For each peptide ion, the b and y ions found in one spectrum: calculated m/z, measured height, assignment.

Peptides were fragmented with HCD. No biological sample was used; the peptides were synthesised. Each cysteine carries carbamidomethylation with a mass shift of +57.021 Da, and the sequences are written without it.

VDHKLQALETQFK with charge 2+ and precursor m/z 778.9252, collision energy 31
671.878 | 100.00% (y11(2+))
1077.594 | 83.98% (y9)
352.162 | 54.98% (b3)
964.510 | 38.99% (y8)
480.257 | 37.99% (b4)
294.181 | 37.01% (y2)
523.287 | 35.01% (y4)
836.451 | 35.01% (y7)
593.341 | 32.01% (b5)
1205.689 | 30.00% (y10)
652.330 | 20.00% (y5)
765.414 | 18.01% (y6)
603.348 | 17.00% (y10(2+))
721.399 | 17.00% (b6)
147.113 | 13.00% (y1)
422.240 | 11.00% (y3)
729.391 | 11.00% (y12(2+))
792.436 | 10.00% (b7)
905.520 | 9.00% (b8)
1034.563 | 9.00% (b9)
1263.669 | 9.00% (b11)
568.309 | 6.00% (b10(2+))
632.338 | 5.00% (b11(2+))
1135.611 | 4.00% (b10)
453.264 | 2.00% (b8(2+))
517.785 | 2.00% (b9(2+))
705.872 | 2.00% (b12(2+))
1410.738 | 2.00% (b12)

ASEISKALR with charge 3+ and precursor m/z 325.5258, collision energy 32
574.367 | 100.00% (y5)
175.119 | 47.00% (y1)
359.240 | 39.99% (y3)
687.451 | 34.01% (y6)
487.335 | 22.00% (y4)
288.203 | 10.00% (y2)
287.687 | 9.00% (y5(2+))
344.229 | 6.00% (y6(2+))
159.076 | 4.00% (b2)
452.267 | 4.00% (y8(2+))
244.171 | 3.00% (y4(2+))
816.494 | 2.00% (y7)

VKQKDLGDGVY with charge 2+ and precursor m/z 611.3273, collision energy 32
941.505 | 100.00% (b9)
182.081 | 91.99% (y1)
1040.573 | 40.99% (b10)
471.256 | 34.01% (b9(2+))
520.790 | 28.00% (b10(2+))
228.171 | 27.00% (b2)
994.484 | 23.00% (y9)
561.793 | 18.01% (y10(2+))
884.484 | 17.00% (b8)
356.229 | 16.00% (b3)
281.150 | 14.00% (y2)
769.457 | 13.00% (b7)
866.425 | 13.00% (y8)
712.435 | 12.00% (b6)
442.745 | 9.00% (b8(2+))
599.351 | 9.00% (b5)
484.324 | 7.00% (b4)
1122.579 | 4.00% (y10)
623.304 | 3.00% (y6)

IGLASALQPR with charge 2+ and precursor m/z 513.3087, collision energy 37
671.383 | 100.00% (y6)
742.421 | 96.00% (y7)
912.526 | 64.01% (y9)
171.113 | 34.01% (b2)
513.314 | 30.00% (y4)
584.352 | 29.00% (y5)
272.172 | 26.00% (y2)
284.197 | 18.99% (b3)
400.230 | 16.00% (y3)
855.505 | 15.00% (y8)
175.119 | 6.00% (y1)
355.234 | 2.00% (b4)

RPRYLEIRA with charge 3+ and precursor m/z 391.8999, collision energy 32
509.296 | 100.00% (y8(2+))
408.230 | 97.02% (b6(2+))
359.240 | 85.99% (y3)
488.283 | 75.00% (y4)
601.367 | 37.01% (y5)
205.635 | 35.01% (b3(2+))
764.430 | 23.00% (y6)
254.161 | 22.00% (b2)
464.772 | 17.00% (b7(2+))
343.708 | 11.00% (b5(2+))
246.156 | 10.00% (y2)
287.166 | 8.00% (b4(2+))
460.769 | 7.00% (y7(2+))
815.452 | 5.00% (b6)

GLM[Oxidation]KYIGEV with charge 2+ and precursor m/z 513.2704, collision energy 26
118.086 | 100.00% (y1)
855.428 | 99.02% (y7)
908.455 | 74.02% (b8)
722.391 | 64.99% (b6)
171.113 | 52.00% (b2)
708.393 | 45.00% (y6)
779.412 | 40.99% (b7)
609.307 | 28.00% (b5)
318.148 | 24.00% (b3)
304.150 | 23.00% (y3)
484.760 | 21.00% (y8(2+))
454.731 | 16.00% (b8(2+))
428.218 | 11.00% (y7(2+))
247.129 | 10.00% (y2)
417.234 | 10.00% (y4)
446.243 | 10.00% (b4)
580.298 | 8.00% (y5)

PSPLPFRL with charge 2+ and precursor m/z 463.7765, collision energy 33
532.324 | 100.00% (y4)
742.461 | 85.01% (y6)
829.493 | 28.00% (y7)
185.092 | 25.00% (b2)
645.408 | 15.00% (y5)
132.102 | 12.00% (y1)
371.734 | 9.00% (y6(2+))
266.666 | 8.00% (y4(2+))
415.250 | 3.00% (y7(2+))
435.271 | 3.00% (y3)
282.145 | 2.00% (b3)
288.203 | 2.00% (y2)
323.208 | 2.00% (y5(2+))
395.229 | 2.00% (b4)
492.282 | 2.00% (b5)

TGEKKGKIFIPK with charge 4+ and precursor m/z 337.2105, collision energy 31
244.166 | 100.00% (y2)
147.113 | 27.00% (y1)
415.596 | 24.00% (y11(3+))
159.076 | 18.01% (b2)
357.250 | 15.00% (y3)
495.293 | 10.00% (b9(2+))
504.318 | 10.00% (y4)
421.758 | 5.00% (b8(2+))
529.858 | 5.00% (y9(2+))
465.810 | 4.00% (y8(2+))
122.586 | 3.00% (y2(2+))
365.216 | 3.00% (b7(2+))
617.402 | 3.00% (y5)
288.119 | 2.00% (b3)
309.205 | 2.00% (y5(2+))
401.763 | 2.00% (y7(2+))
551.835 | 2.00% (b10(2+))
729.425 | 2.00% (b7)
252.663 | 1.00% (y4(2+))
330.531 | 1.00% (b9(3+))
802.519 | 1.00% (y7)

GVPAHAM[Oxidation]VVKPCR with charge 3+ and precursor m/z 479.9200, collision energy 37
432.202 | 100.00% (y3)
560.297 | 58.01% (y4)
659.366 | 41.99% (y5)
557.286 | 39.99% (y9(2+))
175.119 | 38.99% (y1)
758.434 | 20.00% (y6)
157.097 | 18.01% (b2)
592.805 | 17.00% (y10(2+))
976.507 | 16.00% (y8)
641.331 | 12.00% (y11(2+))
216.605 | 9.00% (y3(2+))
488.757 | 9.00% (y8(2+))
905.470 | 9.00% (y7)
280.652 | 5.00% (y4(2+))
254.150 | 4.00% (b3)
462.246 | 4.00% (b5)

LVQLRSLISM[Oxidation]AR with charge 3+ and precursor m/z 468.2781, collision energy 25
595.837 | 100.00% (y10(2+))
645.372 | 21.00% (y11(2+))
531.808 | 12.00% (y9(2+))
213.160 | 10.00% (b2)
480.223 | 7.00% (y4)
593.308 | 5.00% (y5)
810.520 | 3.00% (b7)
475.266 | 2.00% (y8(2+))
341.218 | 1.00% (b3)
697.436 | 1.00% (b6)

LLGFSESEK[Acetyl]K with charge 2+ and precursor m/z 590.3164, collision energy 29
953.457 | 100.00% (y8)
749.368 | 31.01% (y6)
227.175 | 24.00% (b2)
896.436 | 12.00% (y7)
1066.542 | 12.00% (y9)
284.197 | 11.00% (b3)
317.218 | 10.00% (y2)
533.293 | 8.00% (y4)
662.336 | 7.00% (y5)
533.774 | 6.00% (y9(2+))
147.113 | 4.00% (y1)
431.265 | 2.00% (b4)
446.261 | 1.00% (y3)

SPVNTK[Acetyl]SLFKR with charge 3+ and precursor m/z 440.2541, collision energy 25
567.835 | 100.00% (y9(2+))
518.301 | 98.45% (y8(2+))
461.279 | 23.82% (y7(2+))
185.092 | 20.64% (b2)
616.362 | 20.64% (y10(2+))
650.398 | 15.87% (y5)
450.282 | 9.53% (y3)
410.756 | 7.94% (y6(2+))
284.160 | 6.35% (b3)
175.119 | 4.76% (y1)
563.366 | 4.76% (y4)
820.504 | 4.76% (y6)
921.552 | 4.76% (y7)
303.214 | 3.18% (y2)
325.703 | 1.59% (y5(2+))
398.203 | 1.59% (b4)
499.251 | 1.59% (b5)
572.822 | 1.59% (b10(2+))